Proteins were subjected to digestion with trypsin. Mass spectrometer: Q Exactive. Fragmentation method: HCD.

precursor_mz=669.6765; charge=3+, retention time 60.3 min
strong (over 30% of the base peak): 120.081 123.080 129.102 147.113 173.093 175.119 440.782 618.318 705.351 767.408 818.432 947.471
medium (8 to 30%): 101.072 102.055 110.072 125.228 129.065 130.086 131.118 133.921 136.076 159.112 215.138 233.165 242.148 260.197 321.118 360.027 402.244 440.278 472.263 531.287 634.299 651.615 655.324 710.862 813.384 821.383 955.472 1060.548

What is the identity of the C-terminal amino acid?
Arginine [R].

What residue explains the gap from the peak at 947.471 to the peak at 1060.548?
They sit 113.077 apart, and that matches leucine or isoleucine (L/I) (residue mass 113.084).

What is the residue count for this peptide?
17 residues in total.

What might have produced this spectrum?
IFQNM(ox)SPLLELSSENLR 99%

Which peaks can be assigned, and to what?
705.351 (y6), 947.471 (b8), 120.081 (imm. F), 618.318 (y5), 818.432 (y7), 175.119 (y1), 233.165 (a2), 102.055 (imm. E), 1060.548 (b9), 531.287 (y4), 402.244 (y3), 101.072 (imm. Q)

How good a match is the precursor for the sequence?
The m/z should be 669.6787 in theory, so the error is -3.3 ppm.

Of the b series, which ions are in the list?
b8 and b9.

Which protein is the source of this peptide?
Importin-11 (Ipo11, Q8K2V6), residues 688 to 704.

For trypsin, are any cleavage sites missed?
The peptide contains none.